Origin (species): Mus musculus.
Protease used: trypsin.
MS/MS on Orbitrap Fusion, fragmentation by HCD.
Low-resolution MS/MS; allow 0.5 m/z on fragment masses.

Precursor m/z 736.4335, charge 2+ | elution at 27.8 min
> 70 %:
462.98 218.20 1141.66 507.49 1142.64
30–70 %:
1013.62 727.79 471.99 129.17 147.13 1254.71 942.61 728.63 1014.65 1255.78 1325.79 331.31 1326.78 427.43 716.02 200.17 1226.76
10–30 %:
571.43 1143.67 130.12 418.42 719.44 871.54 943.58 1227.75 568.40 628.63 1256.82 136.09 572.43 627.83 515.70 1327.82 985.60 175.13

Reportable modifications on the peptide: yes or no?
No modification to report.

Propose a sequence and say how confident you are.
RGLQITTTAAQIAK
ID confidence: near certain
Also possible: none in contention

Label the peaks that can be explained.
| m/z | ion |
|---|---|
| 129.17 | a1 |
| 147.13 | y1 |
| 200.17 | y2-H2O |
| 218.20 | y2 |
| 331.31 | y3 |
| 471.99 | b9(2+) |
| 507.49 | b10(2+) |
| 568.40 | b5 |
| 571.43 | b11(2+) |
| 627.83 | b12(2+) |
| 727.79 | precursor-H2O(2+) |
| 871.54 | b8 |
| 942.61 | b9 |
| 943.58 | b9 iso1 |
| 985.60 | a10 |
| 1013.62 | b10 |
| 1014.65 | b10 iso1 |
| 1141.66 | b11 |
| 1142.64 | b11 iso1 |
| 1254.71 | b12 |
| 1255.78 | b12 iso1 |
| 1325.79 | b13 |
| 1326.78 | b13 iso1 |